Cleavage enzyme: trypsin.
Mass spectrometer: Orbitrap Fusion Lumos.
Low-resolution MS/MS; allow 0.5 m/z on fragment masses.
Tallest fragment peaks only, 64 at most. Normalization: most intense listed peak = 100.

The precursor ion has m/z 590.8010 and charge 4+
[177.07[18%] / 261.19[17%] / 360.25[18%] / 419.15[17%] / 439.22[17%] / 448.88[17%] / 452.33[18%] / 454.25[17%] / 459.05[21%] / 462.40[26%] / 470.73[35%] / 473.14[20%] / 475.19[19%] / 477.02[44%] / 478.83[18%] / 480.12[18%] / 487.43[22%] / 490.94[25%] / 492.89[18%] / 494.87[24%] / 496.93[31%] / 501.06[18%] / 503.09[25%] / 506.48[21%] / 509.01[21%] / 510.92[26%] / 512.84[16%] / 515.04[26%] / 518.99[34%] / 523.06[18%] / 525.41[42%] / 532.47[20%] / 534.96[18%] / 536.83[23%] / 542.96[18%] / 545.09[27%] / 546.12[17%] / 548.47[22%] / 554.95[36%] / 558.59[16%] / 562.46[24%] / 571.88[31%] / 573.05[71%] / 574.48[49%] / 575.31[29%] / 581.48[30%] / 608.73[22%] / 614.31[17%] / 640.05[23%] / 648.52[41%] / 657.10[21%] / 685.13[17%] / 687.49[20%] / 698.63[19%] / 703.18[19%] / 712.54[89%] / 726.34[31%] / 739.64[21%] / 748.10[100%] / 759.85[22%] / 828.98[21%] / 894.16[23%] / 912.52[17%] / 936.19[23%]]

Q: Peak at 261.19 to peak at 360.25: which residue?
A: The distance between the peaks is 99.06, which fits the residue mass of valine (V), 99.07.

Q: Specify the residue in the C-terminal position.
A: Asparagine, symbol N.

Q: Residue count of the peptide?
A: 20 residues.

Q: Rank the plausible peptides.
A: C[+57.0215]RAPEVAQHVFQAYETIVKN
Match probability: 99%

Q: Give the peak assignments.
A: 261.19 [y2] | 360.25 [y3] | 473.14 [y4] | 525.41 [b9^2+] | 574.48 [y5] | 614.31 [b5] | 648.52 [b11^2+] | 712.54 [b12^2+] | 748.10 [b13^2+] | 894.16 [b15^2+] | 912.52 [b8]

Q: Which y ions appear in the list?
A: y2, y3, y4 and y5.

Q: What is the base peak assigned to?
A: At m/z 748.10 the ion is b13^2+, which denotes the first 13 residues (CRAPEVAQHVFQA), charge 2+.

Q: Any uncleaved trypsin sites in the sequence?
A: 2, namely after R2 and K19.

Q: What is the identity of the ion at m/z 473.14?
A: m/z: 473.14 | Ion: y4 | Description: the last 4 residues (IVKN), charge 1+